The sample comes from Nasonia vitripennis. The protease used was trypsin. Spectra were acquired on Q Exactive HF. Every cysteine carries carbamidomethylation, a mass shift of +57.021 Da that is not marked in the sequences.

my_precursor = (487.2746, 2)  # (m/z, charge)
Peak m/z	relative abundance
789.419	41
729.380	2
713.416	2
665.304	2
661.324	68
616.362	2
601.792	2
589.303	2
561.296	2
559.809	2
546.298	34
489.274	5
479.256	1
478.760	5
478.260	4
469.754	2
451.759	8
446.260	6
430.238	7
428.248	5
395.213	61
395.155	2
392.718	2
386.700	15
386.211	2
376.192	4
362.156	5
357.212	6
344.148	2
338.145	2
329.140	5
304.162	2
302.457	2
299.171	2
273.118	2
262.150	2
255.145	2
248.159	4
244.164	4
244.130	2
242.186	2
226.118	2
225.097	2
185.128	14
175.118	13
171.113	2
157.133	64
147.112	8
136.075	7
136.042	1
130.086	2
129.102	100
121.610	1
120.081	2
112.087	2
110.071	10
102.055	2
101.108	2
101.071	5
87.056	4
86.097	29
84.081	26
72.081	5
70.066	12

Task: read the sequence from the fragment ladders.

Converting the precursor at m/z 487.2746 (2+) to neutral mass gives 972.535 Da.

y ladder (C-terminus first), start = water + proton (19.018):
y1 175.118: +156.100 = R
y2 262.150: +87.032 = S
y3 376.192: +114.042 = N
y4 489.274: +113.082 = L/I
y5 546.298: +57.024 = G
y6 661.324: +115.026 = D
y7 789.419: +128.095 = K
MH+ minus the last y ion: 184.12 = a gap consistent with A + L/I

b series read N-terminus first; origin at a proton (1.007):
b2 185.128: +184.121 = a gap consistent with A + L/I
b4 428.248: +243.120 = a gap consistent with D + K, or G + W, or R + S

So far the sequence reads <gap 184.121>KDGLNSR, with masses in place of the unread parts. L = Leu or Ile.

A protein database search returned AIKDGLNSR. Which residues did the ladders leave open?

184.121 Da is AI, whose residues add up to 184.121.
Calculated mass 972.535 Da; observed 972.535 Da.

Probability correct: 0.99
Peak annotations:
661.324	y6+
157.133	a2+
395.213	y7++
789.419	y7+
546.298	y5+
86.097	Imm-L/I
84.081	Imm-K-NH3
386.700	y7-NH3++
185.128	b2+
175.118	y1+
451.759	y8++
357.212	internal IKD
428.248	b4+
478.760	p-NH3++
489.274	y4+
376.192	y3+
87.056	Imm-N
112.087	Imm-R-NH3
242.186	internal IK
386.211	y7-H2O++
171.113	internal GL
101.108	Imm-K
244.130	internal KD
262.150	y2+